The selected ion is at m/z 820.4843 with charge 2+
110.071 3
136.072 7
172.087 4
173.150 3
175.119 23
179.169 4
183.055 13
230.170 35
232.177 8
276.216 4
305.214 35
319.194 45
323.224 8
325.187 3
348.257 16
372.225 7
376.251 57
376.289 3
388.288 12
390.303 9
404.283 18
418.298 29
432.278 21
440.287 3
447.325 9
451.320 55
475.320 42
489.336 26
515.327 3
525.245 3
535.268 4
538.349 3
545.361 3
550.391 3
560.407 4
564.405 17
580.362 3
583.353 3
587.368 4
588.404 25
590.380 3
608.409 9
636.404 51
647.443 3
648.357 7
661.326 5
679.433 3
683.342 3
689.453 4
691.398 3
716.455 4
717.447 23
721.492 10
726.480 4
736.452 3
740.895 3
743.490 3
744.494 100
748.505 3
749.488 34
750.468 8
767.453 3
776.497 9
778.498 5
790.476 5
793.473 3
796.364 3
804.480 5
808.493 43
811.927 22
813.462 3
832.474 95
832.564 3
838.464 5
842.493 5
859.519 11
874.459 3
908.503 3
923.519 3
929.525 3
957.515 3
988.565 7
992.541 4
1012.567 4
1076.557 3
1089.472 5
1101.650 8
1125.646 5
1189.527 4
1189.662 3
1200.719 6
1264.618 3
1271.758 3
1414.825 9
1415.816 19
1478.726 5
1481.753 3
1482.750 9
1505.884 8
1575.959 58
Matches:
- [+304.2071]-AVLEDPM[+15.9949]LK[+304.2071] | secure, 99%
Elemental formula: C61[13C]14H128N12[15N]4O21S
Matched intensity: 46%
Source protein: Phosphatidylinositol 3-kinase catalytic subunit type 3 (Pik3c3, Q6PF93)
Peak annotations: {"y1 +K[+304.2071]": 451.32, "y2 +L": 564.41, "y4 +PM[+15.9949]": 808.49, "y5 +D": 923.52, "b1 +[+304.2071]-A": 376.25, "b2 +V": 475.32, "b3 +L": 588.40, "b4 +E": 717.45, "b5 +D": 832.47, "b6 +P": 929.53, "b7 +M[+15.9949]": 1076.56, "y3-CH4SO": 647.44, "y4-CH4SO": 744.49, "y5-CH4SO": 859.52, "y6-CH4SO": 988.57, "y7-CH4SO": 1101.65, "y8-CH4SO": 1200.72, "b7-CH4SO": 1012.57, "b8-CH4SO": 1125.65, "a1": 348.26, "a2": 447.33, "a3": 560.41, "a4": 689.45, "a5": 804.48, "whole tag": 305.21}

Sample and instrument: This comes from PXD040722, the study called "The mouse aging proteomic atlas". The sample was taken from Mus musculus. The sample: strain: C57BL/6J; genotype: wild type; mixed in run: ages 6, 15, 24 and 30 months. The proteins were cleaved with trypsin. The spectra were recorded on Orbitrap Fusion Lumos.